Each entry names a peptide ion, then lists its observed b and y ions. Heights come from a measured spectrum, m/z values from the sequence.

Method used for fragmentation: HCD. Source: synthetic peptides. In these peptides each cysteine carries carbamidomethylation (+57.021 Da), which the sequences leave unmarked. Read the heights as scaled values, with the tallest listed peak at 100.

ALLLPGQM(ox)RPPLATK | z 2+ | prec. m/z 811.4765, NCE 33
147.113 5 y1+
185.128 60 b2+
248.160 8 y2+
298.213 100 b3+
319.198 5 y3+
411.297 6 b4+
557.805 2 y10++
606.332 65 y11++
626.387 8 y6+
662.874 13 y12++
719.416 2 y13++
782.488 3 y7+
929.524 2 y8+
996.566 1 b9+
1057.582 2 y9+
1114.604 6 y10+
1211.656 69 y11+
1324.741 5 y12+
1374.793 2 b13+

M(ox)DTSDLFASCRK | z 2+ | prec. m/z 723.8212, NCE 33
147.113 8 y1+
263.070 86 b2+
303.214 5 y2+
364.117 20 b3+
384.695 4 y6++
441.237 9 y7++
451.149 2 b4+
463.245 13 y3+
498.750 7 y8++
542.266 11 y9++
550.277 50 y4+
566.176 20 b5+
592.790 39 y10++
621.314 85 y5+
650.304 6 y11++
679.260 7 b6+
768.382 100 y6+
826.329 2 b7+
881.466 58 y7+
897.366 2 b8+
996.493 38 y8+
1083.525 56 y9+
1184.573 31 y10+
1299.600 11 y11+

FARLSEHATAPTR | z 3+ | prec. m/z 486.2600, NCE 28
175.119 7 y1+
187.113 1 y3++
373.219 26 y3+
375.214 2 b3+
377.204 13 y7++
421.219 100 b7++
444.257 25 y4+
456.738 40 b8++
488.298 1 b4+
507.262 15 b9++
541.783 2 y10++
542.780 8 b10++
545.304 83 y5+
575.330 4 b5+
616.341 61 y6+
619.834 1 y11++
655.352 2 y12++
704.373 50 b6+
753.400 1 y7+
841.432 6 b7+

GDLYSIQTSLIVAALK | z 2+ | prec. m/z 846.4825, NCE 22
147.113 8 y1+
260.197 9 y2+
286.140 34 b3+
331.234 13 y3+
402.271 20 y4+
449.203 23 b4+
501.340 18 y5+
536.235 21 b5+
578.869 1 y11++
614.424 11 y6+
649.319 32 b6+
703.916 32 y13++
727.508 11 y7+
760.458 11 y14++
777.378 15 b7+
814.540 31 y8+
878.425 13 b8+
915.587 57 y9+
965.457 2 b9+
1043.646 100 y10+
1078.542 3 b10+
1156.730 35 y11+
1191.626 6 b11+
1243.762 66 y12+
1290.694 6 b12+
1361.731 5 b13+
1406.825 9 y13+
1432.768 4 b14+
1545.852 1 b15+

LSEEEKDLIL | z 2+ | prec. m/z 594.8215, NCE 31
132.102 40 y1+
201.123 39 b2+
245.186 11 y2+
416.190 3 b7++
472.732 5 b8++
588.251 7 b5+
601.392 6 y5+
716.346 9 b6+
730.435 6 y6+
831.373 64 b7+
859.477 7 y7+
944.457 100 b8+
988.520 8 y8+
1057.541 15 b9+
1075.552 9 y9+

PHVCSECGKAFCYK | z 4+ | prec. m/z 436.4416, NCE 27
147.113 12 y1+
235.119 89 b2+
247.613 9 b4++
310.176 13 y2+
334.187 22 b3+
345.158 4 y8+++
408.707 4 y6++
417.183 4 y10+++
437.218 34 y7++
470.207 16 y3+
470.526 1 y11+++
494.218 19 b4+
517.233 100 y8++
528.224 3 b9++
549.236 4 y13+++
563.742 3 b10++
581.250 14 b5+
581.755 15 y9++
617.275 20 y4+
625.271 33 y10++
688.312 35 y5+
705.286 6 y11++
710.293 6 b6+
816.407 5 y6+
873.429 9 y7+
1033.459 3 y8+

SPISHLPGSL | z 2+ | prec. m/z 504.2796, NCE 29
110.071 2 imm(H)
132.102 47 y1+
185.092 34 b2+
219.134 41 y2+
276.155 5 y3+
298.176 10 b3+
318.179 3 b6++
366.706 4 b7++
373.208 100 y4+
385.208 4 b4+
395.216 20 b8++
412.237 5 y8++
438.732 23 b9++
460.764 72 y9++
486.292 16 y5+
522.267 20 b5+
623.351 5 y6+
635.351 83 b6+
710.383 31 y7+
732.404 4 b7+
789.425 24 b8+
823.467 27 y8+
876.457 23 b9+
920.520 3 y9+

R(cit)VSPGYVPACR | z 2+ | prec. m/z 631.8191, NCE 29
175.119 2 y1+
257.161 17 b2+
344.193 18 b3+
406.187 2 y3+
460.226 100 y8++
503.239 83 y4+
503.742 58 y9++
602.308 29 y5+
760.399 1 b7+
765.371 11 y6+
822.393 18 y7+
919.445 74 y8+
1006.477 59 y9+
1105.546 4 y10+

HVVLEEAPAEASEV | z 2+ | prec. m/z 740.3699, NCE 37
118.086 5 y1+
237.135 39 b2+
247.129 4 y2+
334.161 5 y3+
336.203 28 b3+
389.708 10 b7++
438.235 7 b8++
449.287 17 b4+
473.753 3 b9++
538.275 2 b10++
578.330 20 b5+
702.330 4 y7+
707.372 42 b6+
778.409 100 b7+
875.462 4 b8+
946.499 18 b9+
1075.542 8 b10+
1146.579 3 b11+

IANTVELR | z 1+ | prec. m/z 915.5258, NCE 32
175.119 78 y1+
185.128 9 b2+
288.203 100 y2+
299.171 11 b3+
400.219 42 b4+
499.287 19 b5+
516.314 11 y4+
617.362 12 y5+
628.330 21 b6+
731.405 7 y6+